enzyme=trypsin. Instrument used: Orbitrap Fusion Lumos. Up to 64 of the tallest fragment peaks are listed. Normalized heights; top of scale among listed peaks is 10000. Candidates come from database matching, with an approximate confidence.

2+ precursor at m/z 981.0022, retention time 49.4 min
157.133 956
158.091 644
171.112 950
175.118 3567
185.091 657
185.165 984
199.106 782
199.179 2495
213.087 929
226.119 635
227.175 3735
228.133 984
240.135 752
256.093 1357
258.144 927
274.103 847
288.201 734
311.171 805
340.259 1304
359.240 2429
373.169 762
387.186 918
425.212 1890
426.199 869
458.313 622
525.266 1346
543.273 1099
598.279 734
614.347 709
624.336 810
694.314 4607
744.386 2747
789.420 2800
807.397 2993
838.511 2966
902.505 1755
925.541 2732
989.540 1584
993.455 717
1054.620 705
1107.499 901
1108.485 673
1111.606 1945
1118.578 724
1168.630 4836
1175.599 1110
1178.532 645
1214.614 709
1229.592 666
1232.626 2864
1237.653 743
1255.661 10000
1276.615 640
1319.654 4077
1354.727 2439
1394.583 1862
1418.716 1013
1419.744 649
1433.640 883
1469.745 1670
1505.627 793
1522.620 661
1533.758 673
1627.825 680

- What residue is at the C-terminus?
  R (arginine).

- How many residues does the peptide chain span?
  20 residues.

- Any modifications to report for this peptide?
  Yes. To be listed: oxidation on M15.

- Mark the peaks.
  158.09: y1-NH3+
175.12: y1+
228.13: int. GLG
256.09: int. GTD-H2O
274.10: int. GTD
288.20: y2+
359.24: y3+
373.17: int. GTDV
387.19: int. LGTD
458.31: y4+
525.27: b6-H2O+
543.27: b6+
624.34: b7-H2O+
838.51: y8-CH4SO+
902.51: y8+
925.54: y9-CH4SO+
989.54: y9+
1111.61: y11-CH4SO+
1118.58: y10+
1168.63: y12-CH4SO+
1175.60: y11+
1214.61: y12-H2O+
1232.63: y12+
1255.66: y13-CH4SO+
1319.65: y13+
1354.73: y14-CH4SO+
1418.72: y14+
1469.75: y15-CH4SO+
1533.76: y15+
1627.83: y17-CH4SO+

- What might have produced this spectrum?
  VGLGTDVSGGESPSM[Oxidation]LVAIR (near certain, 99%)